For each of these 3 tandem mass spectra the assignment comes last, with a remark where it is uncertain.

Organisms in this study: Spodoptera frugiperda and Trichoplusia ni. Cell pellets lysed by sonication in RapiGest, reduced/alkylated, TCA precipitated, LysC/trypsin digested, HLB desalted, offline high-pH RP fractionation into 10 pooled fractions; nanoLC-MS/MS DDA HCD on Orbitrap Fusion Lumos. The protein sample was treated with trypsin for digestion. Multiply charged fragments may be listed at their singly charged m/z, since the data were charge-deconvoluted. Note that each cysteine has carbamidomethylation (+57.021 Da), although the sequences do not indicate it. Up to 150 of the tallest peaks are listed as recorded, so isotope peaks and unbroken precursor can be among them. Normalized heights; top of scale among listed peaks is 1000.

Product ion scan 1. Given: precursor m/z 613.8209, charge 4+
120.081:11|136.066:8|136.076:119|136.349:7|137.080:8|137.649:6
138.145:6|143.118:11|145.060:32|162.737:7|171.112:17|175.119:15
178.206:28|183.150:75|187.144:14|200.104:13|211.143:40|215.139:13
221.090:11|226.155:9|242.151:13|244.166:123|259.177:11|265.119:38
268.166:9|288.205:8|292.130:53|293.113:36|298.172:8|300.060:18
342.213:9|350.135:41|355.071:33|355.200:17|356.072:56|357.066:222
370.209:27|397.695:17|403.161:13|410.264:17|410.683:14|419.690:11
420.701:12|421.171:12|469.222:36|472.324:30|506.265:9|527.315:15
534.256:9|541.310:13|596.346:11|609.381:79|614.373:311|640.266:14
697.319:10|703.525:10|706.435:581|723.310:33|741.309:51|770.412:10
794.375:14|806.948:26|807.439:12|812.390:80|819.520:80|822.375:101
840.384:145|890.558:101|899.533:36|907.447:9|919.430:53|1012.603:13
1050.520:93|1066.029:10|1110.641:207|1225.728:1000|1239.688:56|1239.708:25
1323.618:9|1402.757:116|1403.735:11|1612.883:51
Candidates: no reliable match

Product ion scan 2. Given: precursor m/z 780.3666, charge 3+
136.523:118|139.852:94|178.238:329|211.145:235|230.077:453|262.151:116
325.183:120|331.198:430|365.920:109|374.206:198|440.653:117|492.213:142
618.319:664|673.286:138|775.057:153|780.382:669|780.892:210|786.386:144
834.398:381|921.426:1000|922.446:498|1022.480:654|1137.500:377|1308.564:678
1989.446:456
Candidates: none found

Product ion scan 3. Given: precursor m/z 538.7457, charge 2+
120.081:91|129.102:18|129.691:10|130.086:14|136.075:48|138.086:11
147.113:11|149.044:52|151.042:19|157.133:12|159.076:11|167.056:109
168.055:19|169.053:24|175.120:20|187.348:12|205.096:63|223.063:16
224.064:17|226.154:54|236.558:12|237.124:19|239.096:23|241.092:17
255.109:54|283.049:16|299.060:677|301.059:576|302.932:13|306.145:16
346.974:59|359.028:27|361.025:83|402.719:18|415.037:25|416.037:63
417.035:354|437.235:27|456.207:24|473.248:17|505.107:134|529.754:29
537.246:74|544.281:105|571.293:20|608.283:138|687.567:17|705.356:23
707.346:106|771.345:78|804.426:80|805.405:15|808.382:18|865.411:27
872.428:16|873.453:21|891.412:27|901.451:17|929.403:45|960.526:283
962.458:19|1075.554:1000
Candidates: none found